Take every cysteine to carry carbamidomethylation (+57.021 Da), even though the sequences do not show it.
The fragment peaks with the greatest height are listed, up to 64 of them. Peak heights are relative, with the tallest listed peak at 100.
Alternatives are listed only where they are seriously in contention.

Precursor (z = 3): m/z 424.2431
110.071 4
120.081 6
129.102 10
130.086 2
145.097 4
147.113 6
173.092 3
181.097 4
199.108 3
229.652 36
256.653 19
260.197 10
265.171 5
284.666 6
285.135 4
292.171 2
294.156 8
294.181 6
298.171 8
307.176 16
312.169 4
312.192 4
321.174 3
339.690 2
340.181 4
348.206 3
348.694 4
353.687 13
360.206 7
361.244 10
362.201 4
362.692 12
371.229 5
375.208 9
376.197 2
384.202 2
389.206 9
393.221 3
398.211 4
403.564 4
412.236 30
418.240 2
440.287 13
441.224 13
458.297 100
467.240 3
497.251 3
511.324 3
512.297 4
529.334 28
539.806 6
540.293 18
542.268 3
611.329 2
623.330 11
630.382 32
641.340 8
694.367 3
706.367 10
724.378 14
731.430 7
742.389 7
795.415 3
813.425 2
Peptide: GVHFVTTAPTLK [0.99]
PTMs: none | Precursor mass error: -0.5 ppm | Matched intensity: 70% | Residues whose order the peaks leave open: G1-H3
Peak identities:
110.071	imm H
120.081	imm F
129.102	a2
130.086	y1-NH3
145.097	TA-CO internal
147.113	y1
173.092	TA internal
181.097	PT-H2O internal
199.108	PT internal
229.652	y4²⁺
260.197	y2
265.171	y5²⁺
285.135	HF internal
294.156	b3
294.181	PTL-H2O internal
312.169	b6-H2O²⁺
312.192	PTL internal
321.174	b6²⁺
361.244	y3
362.692	b7-H2O²⁺
384.202	VHF internal
398.211	b8-H2O²⁺
418.240	precursor-H2O³⁺
440.287	y4-H2O
441.224	b4
458.297	y4
511.324	y5-H2O
512.297	a5
529.334	y5
540.293	b5
623.330	b6-H2O
630.382	y6
641.340	b6
724.378	b7-H2O
731.430	y7
742.389	b7
795.415	b8-H2O
813.425	b8

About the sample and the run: The fragmentation method was HCD. These are synthetic peptides, not a digest.